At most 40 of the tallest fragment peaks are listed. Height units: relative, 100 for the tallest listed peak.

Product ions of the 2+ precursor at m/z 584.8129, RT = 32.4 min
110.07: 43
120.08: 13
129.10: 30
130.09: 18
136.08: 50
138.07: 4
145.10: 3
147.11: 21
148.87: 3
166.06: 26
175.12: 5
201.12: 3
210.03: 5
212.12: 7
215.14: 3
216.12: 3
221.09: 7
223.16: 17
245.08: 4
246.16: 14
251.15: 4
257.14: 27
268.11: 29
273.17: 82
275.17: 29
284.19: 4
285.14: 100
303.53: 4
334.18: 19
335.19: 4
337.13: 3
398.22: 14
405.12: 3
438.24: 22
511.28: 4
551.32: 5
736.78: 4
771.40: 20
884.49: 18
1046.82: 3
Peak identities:
immonium H: 110.07
immonium F: 120.08
y1-18: 129.10
y1-17: 130.09
immonium Y: 136.08
y1: 147.11
y2-17: 201.12
internal GY: 221.09
internal HI-28: 223.16
internal HI: 251.15
a2: 257.14
y3: 275.17
b2: 285.14
internal IGY: 334.18
b3: 398.22
y4: 438.24
y9^2+: 511.28
y5: 551.32
y7: 771.40
y8: 884.49
Assignment: FHIGYLYGAK
Posterior probability: 99%
PTMs: none
Error: +3.0 ppm
Matched intensity: 69%
Backbone bonds with an ion: 7 of 9
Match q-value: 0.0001
Source protein: Uncharacterized lipoprotein PF1695 (PF1695, Q8U0A4)
Location: 176-185
Organism: Pyrococcus furiosus
Precursor neutral mass: 1167.611 Da
Stretches of unproven order: G4-Y5, G8-A9

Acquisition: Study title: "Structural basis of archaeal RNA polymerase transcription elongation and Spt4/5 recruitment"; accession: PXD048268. Source organism: Pyrococcus furiosus. His-tag pulldown on MagneHis beads from lysed cells, acetone precipitation, SDS-PAGE with 23 gel slices, in-gel trypsin digestion, C18 nanoLC, Q Exactive HF DDA Top30; Mascot-merged results per lane. Conditions of this sample: material: His-tag affinity eluate from cell lysate; genotype: His-tagged rpoD (RNA polymerase subunit D); treatment: pulldown bait: His-tagged RNA polymerase; time: 12 hours growth; medium: half-strength SME with yeast extract, peptone, pyruvate; setting: 95 °C, anaerobic. The protein sample was treated with trypsin for digestion. Tandem mass spectra were obtained on Q Exactive HF.